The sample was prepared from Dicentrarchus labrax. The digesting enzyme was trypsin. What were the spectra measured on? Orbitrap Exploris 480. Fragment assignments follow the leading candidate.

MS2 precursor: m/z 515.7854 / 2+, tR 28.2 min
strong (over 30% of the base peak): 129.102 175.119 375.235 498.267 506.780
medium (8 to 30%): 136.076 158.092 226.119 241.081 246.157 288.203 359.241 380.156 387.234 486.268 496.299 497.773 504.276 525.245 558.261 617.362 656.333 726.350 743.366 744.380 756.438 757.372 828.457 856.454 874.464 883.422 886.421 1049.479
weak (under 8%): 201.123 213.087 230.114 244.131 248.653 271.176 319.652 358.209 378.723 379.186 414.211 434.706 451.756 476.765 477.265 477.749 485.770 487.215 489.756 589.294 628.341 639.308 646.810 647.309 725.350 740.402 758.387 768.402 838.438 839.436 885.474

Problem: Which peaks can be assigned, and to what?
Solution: 175.119 (y1), 288.203 (y2), 375.235 (y3), 504.276 (y4), 617.362 (y5), 387.234 (y6^2+), 451.756 (y7^2+), 414.211 (b3), 656.333 (b5), 743.366 (b6), 856.454 (b7), 158.092 (y1-NH3), 271.176 (y2-NH3), 358.209 (y3-NH3), 486.268 (y4-H2O), 244.131 (y4-NH3^2+), 756.438 (y6-NH3), 378.723 (y6-NH3^2+), 885.474 (y7-NH3), 241.081 (b2-NH3), 639.308 (b5-NH3), 725.350 (b6-H2O), 726.350 (b6-NH3), 838.438 (b7-H2O), 839.436 (b7-NH3), 230.114 (a2), 628.341 (a5), 828.457 (a7), 506.780 (parent-H2O^2+), 201.123 (internal SL)

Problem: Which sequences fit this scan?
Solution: QERLESLR
Est. probability: 99%

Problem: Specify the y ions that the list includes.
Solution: y1, y2, y3, y4, y5, y6 and y7.